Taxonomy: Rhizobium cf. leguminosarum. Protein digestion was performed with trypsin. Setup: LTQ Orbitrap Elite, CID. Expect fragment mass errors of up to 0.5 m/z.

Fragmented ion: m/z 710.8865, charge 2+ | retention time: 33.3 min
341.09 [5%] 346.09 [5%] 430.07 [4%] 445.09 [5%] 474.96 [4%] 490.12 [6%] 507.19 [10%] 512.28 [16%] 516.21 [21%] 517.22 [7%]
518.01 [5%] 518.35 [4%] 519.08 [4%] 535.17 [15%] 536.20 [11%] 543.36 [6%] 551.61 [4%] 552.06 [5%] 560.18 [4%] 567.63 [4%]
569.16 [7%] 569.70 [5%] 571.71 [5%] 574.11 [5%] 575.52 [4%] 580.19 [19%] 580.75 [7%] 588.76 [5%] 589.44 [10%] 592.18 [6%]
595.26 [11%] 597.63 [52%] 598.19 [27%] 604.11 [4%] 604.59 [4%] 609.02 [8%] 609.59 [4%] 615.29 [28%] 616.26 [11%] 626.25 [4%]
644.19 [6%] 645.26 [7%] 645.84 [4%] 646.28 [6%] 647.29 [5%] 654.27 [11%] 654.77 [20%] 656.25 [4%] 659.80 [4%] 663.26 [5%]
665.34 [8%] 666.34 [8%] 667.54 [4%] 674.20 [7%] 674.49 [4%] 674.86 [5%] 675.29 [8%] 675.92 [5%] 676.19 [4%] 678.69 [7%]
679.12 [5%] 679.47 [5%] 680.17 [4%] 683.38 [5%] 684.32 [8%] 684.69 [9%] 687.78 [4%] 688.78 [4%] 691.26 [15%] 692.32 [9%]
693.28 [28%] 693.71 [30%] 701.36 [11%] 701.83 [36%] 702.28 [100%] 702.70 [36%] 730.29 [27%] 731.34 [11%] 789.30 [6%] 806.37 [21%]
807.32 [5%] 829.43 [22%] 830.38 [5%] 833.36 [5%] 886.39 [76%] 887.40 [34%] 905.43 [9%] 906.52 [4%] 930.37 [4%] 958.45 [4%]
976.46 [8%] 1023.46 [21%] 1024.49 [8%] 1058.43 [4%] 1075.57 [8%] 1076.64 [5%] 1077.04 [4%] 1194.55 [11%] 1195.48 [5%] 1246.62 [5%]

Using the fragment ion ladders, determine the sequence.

Taking the precursor at m/z 710.8865 with its charge of 2+, we get a neutral mass of 1419.758 Da.

y series (read from the C-terminus; start 19.018, water plus a proton):
y? 346.09: +327.07 = a gap (residues unknown)
y? 445.09: +99.00 = V
y? 516.21: +71.12 = A
y? 615.29: +99.08 = V
y? 730.29: +115.00 = D
y? 829.43: +99.14 = V
y? 886.39: +56.96 = G
y? 1023.46: +137.07 = H
y? 1194.55: +171.09 = possibly G + N (order not shown)
From the end of the y ladder to the whole peptide (MH+): 226.22 = possibly E + P, or L/I + L/I (order not shown)

Reading from the N-terminal end, the b series starts at a proton (1.007):
b? 535.17: +534.16 = a gap (residues unknown)
b? 592.18: +57.01 = G
b? 691.26: +99.08 = V
b? 806.37: +115.11 = D
b? 905.43: +99.06 = V
b? 976.46: +71.03 = A
b? 1075.57: +99.11 = V
b? 1246.62: +171.05 = possibly G + N (order not shown)
Subtract the last b ion from the whole peptide (MH+, less water): 156.14 = R

Combined: [226.22][171.09]HGVDVAV[171.05]R. These steps give only the mass of each gap.

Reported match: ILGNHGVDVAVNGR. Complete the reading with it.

226.22 Da is IL, whose residues add up to 226.168.
171.09 Da is GN, whose residues add up to 171.064.
171.05 Da is NG, whose residues add up to 171.064.
The whole peptide comes to 1419.758 Da, against 1419.758 measured.

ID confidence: 0.99
Peaks accounted for:
  346.09 y3
  445.09 y4
  507.19 a5
  512.28 y10^2+
  516.21 y5
  535.17 b5
  592.18 b6
  595.26 b12^2+
  597.63 y12^2+
  615.29 y6
  616.26 y6 isotope
  654.77 y13^2+
  674.20 b7-17
  691.26 b7
  702.28 prec-18^2+
  730.29 y7
  731.34 y7 isotope
  789.30 b8-17
  806.37 b8
  807.32 b8 isotope
  829.43 y8
  830.38 y8 isotope
  886.39 y9
  887.40 y9 isotope
  905.43 b9
  906.52 b9 isotope
  958.45 b10-18
  976.46 b10
  1023.46 y10
  1024.49 y10 isotope
  1058.43 b11-17
  1075.57 b11
  1076.64 b11 isotope
  1194.55 y12
  1195.48 y12 isotope
  1246.62 b13